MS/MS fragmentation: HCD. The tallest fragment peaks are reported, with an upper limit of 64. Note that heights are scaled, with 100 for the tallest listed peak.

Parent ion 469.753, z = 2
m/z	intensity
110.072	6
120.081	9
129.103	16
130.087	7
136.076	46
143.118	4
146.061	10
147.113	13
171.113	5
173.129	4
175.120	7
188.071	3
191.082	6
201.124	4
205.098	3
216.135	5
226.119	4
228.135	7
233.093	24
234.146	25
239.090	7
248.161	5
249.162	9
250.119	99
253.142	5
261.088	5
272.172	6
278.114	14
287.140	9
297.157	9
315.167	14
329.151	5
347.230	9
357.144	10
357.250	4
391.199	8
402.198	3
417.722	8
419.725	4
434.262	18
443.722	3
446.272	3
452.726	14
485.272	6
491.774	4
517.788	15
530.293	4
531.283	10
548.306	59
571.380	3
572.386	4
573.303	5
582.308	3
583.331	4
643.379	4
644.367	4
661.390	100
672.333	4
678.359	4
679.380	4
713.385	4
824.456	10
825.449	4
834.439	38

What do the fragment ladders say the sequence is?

The precursor, m/z 469.753 with charge state 2+, has neutral mass 937.491 Da.

y series | from C-terminus | start H2O + H+ (19.018):
y1 147.113: +128.095 = K
y2 234.146: +87.033 = S
y3 347.230: +113.084 = L/I
y4 434.262: +87.032 = S
y5 548.306: +114.044 = N
y6 661.390: +113.084 = L/I
y7 824.456: +163.066 = Y
Last y -> MH+ (whole peptide): 114.04 = N

b ladder, read from the N-terminal end, beginning with a proton (1.007):
b2 278.114: +277.107 = a gap that may be N + Y (this step gives no order)
b3 391.199: +113.085 = L/I

The spectrum matches NYLNSLSK, whose calculated mass is 937.487 Da. The mass differences alone cannot distinguish L from I.

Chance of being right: 99%
Fragment matches:
129.103 → y1-H2O
130.087 → y1-NH3
136.076 → Y immonium
147.113 → y1
173.129 → int. SL-CO
201.124 → int. SL
216.135 → y2-H2O
228.135 → int. LN
234.146 → y2
250.119 → a2
261.088 → b2-NH3
278.114 → b2
297.157 → int. LNS-H2O
315.167 → int. LNS
347.230 → y3
391.199 → b3
402.198 → int. NSLS
434.262 → y4
530.293 → y5-H2O
531.283 → y5-NH3
548.306 → y5
643.379 → y6-H2O
644.367 → y6-NH3
661.390 → y6
824.456 → y7